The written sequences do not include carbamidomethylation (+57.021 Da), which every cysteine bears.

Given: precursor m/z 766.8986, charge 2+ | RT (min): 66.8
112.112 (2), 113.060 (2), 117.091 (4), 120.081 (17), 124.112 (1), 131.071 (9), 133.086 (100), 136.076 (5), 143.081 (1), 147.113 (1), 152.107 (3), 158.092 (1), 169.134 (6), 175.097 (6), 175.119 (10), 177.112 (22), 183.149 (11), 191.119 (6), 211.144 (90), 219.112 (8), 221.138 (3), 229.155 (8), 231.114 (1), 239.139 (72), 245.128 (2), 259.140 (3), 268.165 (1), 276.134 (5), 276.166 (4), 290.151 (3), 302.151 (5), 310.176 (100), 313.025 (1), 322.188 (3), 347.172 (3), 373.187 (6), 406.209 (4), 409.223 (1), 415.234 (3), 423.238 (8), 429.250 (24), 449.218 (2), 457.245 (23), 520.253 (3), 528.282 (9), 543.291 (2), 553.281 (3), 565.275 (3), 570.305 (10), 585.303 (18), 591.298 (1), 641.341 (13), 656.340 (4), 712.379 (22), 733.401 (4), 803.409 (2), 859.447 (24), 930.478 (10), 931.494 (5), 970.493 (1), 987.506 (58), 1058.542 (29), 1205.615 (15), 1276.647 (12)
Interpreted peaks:
mz,ion
310.176,b3-18
239.139,b2-18
987.506,y9
1058.542,y10
859.447,y7
457.245,b4-18
712.379,y6
585.303,b6-18
120.081,immonium F
1205.615,y11
641.341,y5
1276.647,y12
930.478,y8
175.119,y1
570.305,y4
528.282,b5-18
229.155,a2
423.238,y3
219.112,internal AF
191.119,internal AF-28
276.134,internal FAG
656.340,b7-18
276.166,y2
406.209,y3-17
290.151,internal AFA
347.172,internal AFAG
553.281,y4-17
259.140,y2-17
803.409,b8-18
158.092,y1-17
143.081,internal AA
Ranked matches:
1. [Acetyl]-TIAFAGAFAAFFTR, 99%
Modified residues: acetylation on the N-terminus | Theoretical neutral mass: 1531.7823 Da | Explained intensity: 60% | Backbone bonds with an ion: 12 of 13 | Source protein: Transketolase-like protein 2 (TKTL2, Q9H0I9) | Protein positions: 386-399 | Taxon: Homo sapiens | Observed mass: 1531.783 Da

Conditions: Origin (species): Homo sapiens. For digestion, trypsin was used. Fragmentation: HCD.